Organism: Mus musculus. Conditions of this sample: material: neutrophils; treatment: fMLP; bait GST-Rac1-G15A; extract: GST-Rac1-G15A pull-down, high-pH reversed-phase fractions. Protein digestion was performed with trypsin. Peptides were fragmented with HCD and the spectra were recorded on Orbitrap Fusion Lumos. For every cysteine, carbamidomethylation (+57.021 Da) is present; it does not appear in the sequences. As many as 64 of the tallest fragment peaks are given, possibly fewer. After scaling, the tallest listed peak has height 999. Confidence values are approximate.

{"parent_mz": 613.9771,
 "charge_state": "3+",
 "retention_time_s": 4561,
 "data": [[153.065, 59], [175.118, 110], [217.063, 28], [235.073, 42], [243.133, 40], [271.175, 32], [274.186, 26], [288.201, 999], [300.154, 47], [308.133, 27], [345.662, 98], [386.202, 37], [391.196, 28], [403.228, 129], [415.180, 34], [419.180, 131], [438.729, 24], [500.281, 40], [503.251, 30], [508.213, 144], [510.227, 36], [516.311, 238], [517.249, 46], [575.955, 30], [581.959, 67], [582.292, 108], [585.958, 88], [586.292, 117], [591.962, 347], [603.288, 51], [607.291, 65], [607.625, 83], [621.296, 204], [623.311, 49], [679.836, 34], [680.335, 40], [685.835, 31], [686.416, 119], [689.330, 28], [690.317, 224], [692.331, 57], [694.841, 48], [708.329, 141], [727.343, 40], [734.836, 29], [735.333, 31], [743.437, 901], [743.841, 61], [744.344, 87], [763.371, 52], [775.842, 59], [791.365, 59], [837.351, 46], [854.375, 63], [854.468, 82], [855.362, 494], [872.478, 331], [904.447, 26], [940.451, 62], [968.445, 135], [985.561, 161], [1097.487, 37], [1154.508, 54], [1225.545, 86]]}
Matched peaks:
mz,ion
175.118,y1 +R
288.201,y2 +I
403.228,y3 +D
516.311,y4 +L
686.416,y6 +AV
743.437,y7 +G
872.478,y8 +E
985.561,y9 +L
308.133,b2 +E(na)R
508.213,b4 +AE
621.296,b5 +I
708.329,b6 +S
855.362,b7 +M(ox)
968.445,b8 +L
1097.487,b9 +E
1154.508,b10 +G
1225.545,b11 +A
271.175,y2-NH3
386.202,y3-NH3
854.468,y8-H2O
603.288,b5-H2O
690.317,b6-H2O
345.662,b6-H2O++
791.365,b7-CH4SO
837.351,b7-H2O
419.180,b7-H2O++
904.447,b8-CH4SO
680.335,a6
940.451,a8
217.063,int. SM(ox)-H2O
235.073,int. SM(ox)
243.133,int. EI
300.154,int. LEG
Likeliest peptide: ERAEISM(ox)LEGAVLDIR plus a sodium ion in place of a proton (+21.982 Da), site not determined
Conf.: 90%
Source protein: Glutathione S-transferase class-mu 26 kDa isozyme (P08515) | Protein positions: 88-103 | Protein's organism: Schistosoma japonicum | Observed mass: 1838.909 Da